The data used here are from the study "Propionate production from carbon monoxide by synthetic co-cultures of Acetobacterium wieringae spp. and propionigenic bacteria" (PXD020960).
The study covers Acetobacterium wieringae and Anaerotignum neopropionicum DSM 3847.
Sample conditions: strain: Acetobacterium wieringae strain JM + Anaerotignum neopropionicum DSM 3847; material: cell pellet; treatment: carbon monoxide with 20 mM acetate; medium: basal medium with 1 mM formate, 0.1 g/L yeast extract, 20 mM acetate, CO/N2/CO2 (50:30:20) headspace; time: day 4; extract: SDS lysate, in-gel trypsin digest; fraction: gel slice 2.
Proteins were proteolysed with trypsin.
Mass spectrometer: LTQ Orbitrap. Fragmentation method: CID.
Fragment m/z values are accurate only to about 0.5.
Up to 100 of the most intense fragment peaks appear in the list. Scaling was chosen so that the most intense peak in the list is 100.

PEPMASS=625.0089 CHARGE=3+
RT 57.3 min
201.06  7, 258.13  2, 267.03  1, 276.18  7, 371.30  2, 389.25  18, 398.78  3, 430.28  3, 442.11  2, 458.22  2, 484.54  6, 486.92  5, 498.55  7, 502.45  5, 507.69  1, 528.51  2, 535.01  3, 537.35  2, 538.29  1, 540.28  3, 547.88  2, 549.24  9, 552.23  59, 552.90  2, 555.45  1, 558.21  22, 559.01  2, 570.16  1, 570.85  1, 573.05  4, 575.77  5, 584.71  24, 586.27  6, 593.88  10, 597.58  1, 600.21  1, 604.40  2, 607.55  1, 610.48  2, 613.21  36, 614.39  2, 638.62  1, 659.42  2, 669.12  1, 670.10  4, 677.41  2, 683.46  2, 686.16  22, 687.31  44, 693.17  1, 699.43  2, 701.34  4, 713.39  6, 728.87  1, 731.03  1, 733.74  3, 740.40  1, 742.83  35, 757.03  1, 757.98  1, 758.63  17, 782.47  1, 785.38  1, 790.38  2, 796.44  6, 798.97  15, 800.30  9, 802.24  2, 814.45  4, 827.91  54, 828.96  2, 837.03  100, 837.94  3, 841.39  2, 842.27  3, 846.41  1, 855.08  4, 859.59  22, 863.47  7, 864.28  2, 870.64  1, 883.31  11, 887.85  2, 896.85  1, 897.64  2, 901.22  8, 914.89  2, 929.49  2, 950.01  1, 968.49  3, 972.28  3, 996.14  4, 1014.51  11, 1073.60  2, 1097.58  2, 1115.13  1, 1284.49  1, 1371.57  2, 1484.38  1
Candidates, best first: {"VTPEEMLTLTANALLEK": "99%"}
Modified residues: none
Chemical formula: C82H141N19O28S
Calculated mass: 1871.9914 Da
Precursor error: +7.2 ppm
Neutral mass: 1872.005 Da
Assignments: y2 at 276.18, y3 at 389.25, y4 at 502.45, y7 at 758.63, y8 at 859.59, y8++ at 430.28, y9++ at 486.92, y10 at 1073.60, y10++ at 537.35, y15++ at 837.03, b2 at 201.06, b7 at 800.30, b8 at 901.22, b9 at 1014.51, b10++ at 558.21, b13 at 1371.57, b13++ at 686.16, b14++ at 742.83, y15-H2O++ at 827.91, b8-H2O at 883.31, b10-H2O++ at 549.24, b15-H2O++ at 790.38, b16-H2O++ at 855.08, b11-H2O++ or y11-H2O++ at 584.71, y11++ or b11++ at 593.88, y6 or b6 at 687.31